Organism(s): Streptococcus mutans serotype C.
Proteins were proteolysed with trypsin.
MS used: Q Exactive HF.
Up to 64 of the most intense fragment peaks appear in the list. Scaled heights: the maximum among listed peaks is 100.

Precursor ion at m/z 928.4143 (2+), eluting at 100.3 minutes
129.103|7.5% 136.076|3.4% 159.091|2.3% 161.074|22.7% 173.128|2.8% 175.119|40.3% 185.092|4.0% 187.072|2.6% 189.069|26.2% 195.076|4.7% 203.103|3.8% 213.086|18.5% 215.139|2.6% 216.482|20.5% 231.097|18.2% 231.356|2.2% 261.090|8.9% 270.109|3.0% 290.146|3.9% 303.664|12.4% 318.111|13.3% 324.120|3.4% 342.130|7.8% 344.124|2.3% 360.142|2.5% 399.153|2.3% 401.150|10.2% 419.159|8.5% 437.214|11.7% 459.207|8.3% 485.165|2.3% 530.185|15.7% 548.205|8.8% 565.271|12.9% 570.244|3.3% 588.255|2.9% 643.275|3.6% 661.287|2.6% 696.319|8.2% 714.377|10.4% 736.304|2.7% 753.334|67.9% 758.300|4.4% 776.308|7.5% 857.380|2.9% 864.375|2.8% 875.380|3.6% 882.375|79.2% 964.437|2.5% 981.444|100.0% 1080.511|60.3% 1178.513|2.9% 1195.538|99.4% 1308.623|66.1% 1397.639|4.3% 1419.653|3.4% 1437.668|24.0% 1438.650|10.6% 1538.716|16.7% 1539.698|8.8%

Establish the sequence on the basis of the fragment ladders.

The neutral mass calculated from the precursor m/z 928.4143 and charge 2+ is 1854.814 Da.

y ladder, starting at 19.018 for water plus a proton, read from the C-terminus:
y1 175.119: +156.101 = R
y2 290.146: +115.027 = D
y3 437.214: +147.068 = F
y4 565.271: +128.057 = Q
y5 696.319: +131.048 = M
y6 753.334: +57.015 = G
y7 882.375: +129.041 = E
y8 981.444: +99.069 = V
y9 1080.511: +99.067 = V
y10 1195.538: +115.027 = D
y11 1308.623: +113.085 = L/I
y12 1437.668: +129.045 = E
y13 1538.716: +101.048 = T
Last y ion to MH+: 317.11 = possibly M + W

b-ion ladder, read starting at the N-terminus, from a single proton (1.007):
b2 189.069: +188.062 = possibly G + M, or S + T
b3 318.111: +129.042 = E
b4 419.159: +101.048 = T
b5 548.205: +129.046 = E
b6 661.287: +113.082 = L/I
b7 776.308: +115.021 = D
b8 875.380: +99.072 = V

The steps fix <188.062>ETELDVVEGMQFDR, where a mass stands for residues that they leave open. Each L may be isoleucine.

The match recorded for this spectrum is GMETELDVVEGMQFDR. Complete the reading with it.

- GM: calculated 188.062, observed 188.062
Calculated mass 1854.813 Da; observed 1854.814 Da.

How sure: almost certain, 99%
Peaks accounted for: 161.074 a2, 175.119 y1, 187.072 int EG, 189.069 b2, 203.103 int ET-CO, 213.086 int ET-H2O, 231.097 int ET, 261.090 int ME, 290.146 y2, 318.111 b3, 342.130 int ETE-H2O, 360.142 int ETE, 401.150 b4-H2O, 419.159 b4, 437.214 y3, 459.207 int TELD, 548.205 b5, 565.271 y4, 643.275 b6-H2O, 661.287 b6, 696.319 y5, 736.304 y6-NH3, 753.334 y6, 758.300 b7-H2O, 776.308 b7, 875.380 b8, 882.375 y7, 981.444 y8, 1080.511 y9, 1178.513 y10-NH3, 1195.538 y10, 1308.623 y11, 1419.653 y12-H2O, 1437.668 y12, 1538.716 y13